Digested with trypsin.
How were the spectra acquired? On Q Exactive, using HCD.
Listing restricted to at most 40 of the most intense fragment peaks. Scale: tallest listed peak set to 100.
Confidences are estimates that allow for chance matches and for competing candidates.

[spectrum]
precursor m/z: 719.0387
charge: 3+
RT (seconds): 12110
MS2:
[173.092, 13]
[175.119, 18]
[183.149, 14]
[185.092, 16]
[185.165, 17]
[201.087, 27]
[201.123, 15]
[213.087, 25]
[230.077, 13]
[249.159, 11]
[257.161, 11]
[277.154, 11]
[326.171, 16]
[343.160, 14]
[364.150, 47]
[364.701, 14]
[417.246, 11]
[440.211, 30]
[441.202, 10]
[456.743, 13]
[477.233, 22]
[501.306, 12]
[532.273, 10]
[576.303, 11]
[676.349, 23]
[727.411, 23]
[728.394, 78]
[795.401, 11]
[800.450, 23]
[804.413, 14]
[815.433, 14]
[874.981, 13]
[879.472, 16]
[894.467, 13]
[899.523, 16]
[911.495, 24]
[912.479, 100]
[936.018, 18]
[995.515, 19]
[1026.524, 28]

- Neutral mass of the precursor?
  2154.094 Da, i.e. (m/z − 1.00728) × 3.

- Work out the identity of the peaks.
  a2 (173.092) | y1 (175.119) | int. PS (185.092) | b2 (201.087) | int. PD (213.087) | int. YL-CO (249.159) | int. YL (277.154) | int. DLP (326.171) | int. DIN (343.160) | b3 (364.150) | y6++ (364.701) | y3 (417.246) | int. PDIN (440.211) | y8++ (456.743) | b4 (477.233) | y4 (532.273) | b5 (576.303) | y12++ (676.349) | y6 (728.394) | b7 (804.413) | y7 (815.433) | y8-H2O (894.467) | y8 (912.479) | y9 (1026.524)

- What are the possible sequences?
  #1 AEYLVDLPDINPSPVDLQ[Deamidated]R (98%)